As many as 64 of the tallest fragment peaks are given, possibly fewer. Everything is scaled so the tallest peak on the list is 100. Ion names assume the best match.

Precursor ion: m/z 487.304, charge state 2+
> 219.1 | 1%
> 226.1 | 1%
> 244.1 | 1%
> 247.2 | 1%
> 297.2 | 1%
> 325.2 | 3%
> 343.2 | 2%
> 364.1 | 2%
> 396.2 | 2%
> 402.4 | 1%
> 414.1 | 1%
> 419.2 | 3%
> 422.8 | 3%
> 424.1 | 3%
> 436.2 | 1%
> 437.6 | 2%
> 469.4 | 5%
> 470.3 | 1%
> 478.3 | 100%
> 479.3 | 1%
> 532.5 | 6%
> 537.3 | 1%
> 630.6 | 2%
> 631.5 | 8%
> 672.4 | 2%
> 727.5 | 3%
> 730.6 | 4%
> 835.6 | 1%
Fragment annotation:
532.5: y4
631.5: y5
730.6: y6
422.8: y7 2+
325.2: b3-H2O
478.3: prec-H2O 2+
Peptide: ENVVLQK(+8.01)K(+8.01)
Certainty: 99%
Runners-up: none
Theoretical neutral mass: 972.5939 Da | Intensity explained: 75% | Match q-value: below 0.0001 | Measured neutral mass: 972.593 Da | Order not shown by the fragments: L5-K8

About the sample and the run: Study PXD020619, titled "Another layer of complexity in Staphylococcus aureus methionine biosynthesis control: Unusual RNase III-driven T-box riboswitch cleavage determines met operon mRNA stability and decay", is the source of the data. Sample species: Staphylococcus aureus subsp. aureus str. Newman. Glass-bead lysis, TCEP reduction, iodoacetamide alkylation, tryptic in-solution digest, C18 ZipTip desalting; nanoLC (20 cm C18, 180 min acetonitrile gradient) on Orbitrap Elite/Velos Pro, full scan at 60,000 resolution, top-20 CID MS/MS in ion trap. Digestion: trypsin. Fragmented by CID. Fragments were measured at unit resolution, so match them within 0.5 m/z.